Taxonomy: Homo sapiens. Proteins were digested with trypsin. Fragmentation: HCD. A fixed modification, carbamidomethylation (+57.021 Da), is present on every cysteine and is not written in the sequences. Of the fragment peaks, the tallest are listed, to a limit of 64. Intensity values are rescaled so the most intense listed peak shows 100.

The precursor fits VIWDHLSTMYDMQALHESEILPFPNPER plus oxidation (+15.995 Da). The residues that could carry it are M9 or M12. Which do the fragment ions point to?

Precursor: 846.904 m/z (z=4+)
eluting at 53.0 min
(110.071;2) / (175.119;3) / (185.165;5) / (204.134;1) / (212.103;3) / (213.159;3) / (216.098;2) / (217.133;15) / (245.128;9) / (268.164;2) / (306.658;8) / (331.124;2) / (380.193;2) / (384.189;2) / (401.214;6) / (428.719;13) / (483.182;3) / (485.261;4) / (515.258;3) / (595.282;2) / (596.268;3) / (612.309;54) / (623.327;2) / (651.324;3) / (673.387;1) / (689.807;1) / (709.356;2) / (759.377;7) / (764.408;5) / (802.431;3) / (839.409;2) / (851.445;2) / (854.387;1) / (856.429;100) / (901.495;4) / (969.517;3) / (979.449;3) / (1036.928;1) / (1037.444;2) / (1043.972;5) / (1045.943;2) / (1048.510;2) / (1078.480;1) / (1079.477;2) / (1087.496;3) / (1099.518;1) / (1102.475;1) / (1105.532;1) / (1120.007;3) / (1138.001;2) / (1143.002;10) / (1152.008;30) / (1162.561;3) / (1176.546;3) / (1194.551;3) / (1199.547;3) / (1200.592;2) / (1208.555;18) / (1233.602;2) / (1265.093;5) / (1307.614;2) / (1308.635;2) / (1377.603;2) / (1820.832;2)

Result: site M9, VIWDHLSTM[Oxidation]YDMQALHESEILPFPNPER. M9, not M12, is consistent with b9 at 1099.518 and b11 at 1377.603.

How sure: probable
Peak identities:
110.071 → imm H
175.119 → y1
185.165 → a2
212.103 → int. PN
213.159 → b2
217.133 → int. PF-CO
245.128 → int. PF
306.658 → y5++
380.193 → y6++
384.189 → y3-NH3
401.214 → y3
428.719 → y7++
483.182 → int. HESE
485.261 → y8++
515.258 → y4
595.282 → y5-NH3
612.309 → y5
623.327 → a5
651.324 → b5
759.377 → y6
764.408 → b6
839.409 → y7-NH3
851.445 → b7
856.429 → y7
969.517 → y8
979.449 → b16++
1043.972 → b17++
1078.480 → b18-H2O++
1087.496 → b18++
1099.518 → b9
1143.002 → b19-H2O++
1152.008 → b19++
1199.547 → b20-H2O++
1208.555 → b20++
1265.093 → b21++
1377.603 → b11
1820.832 → b15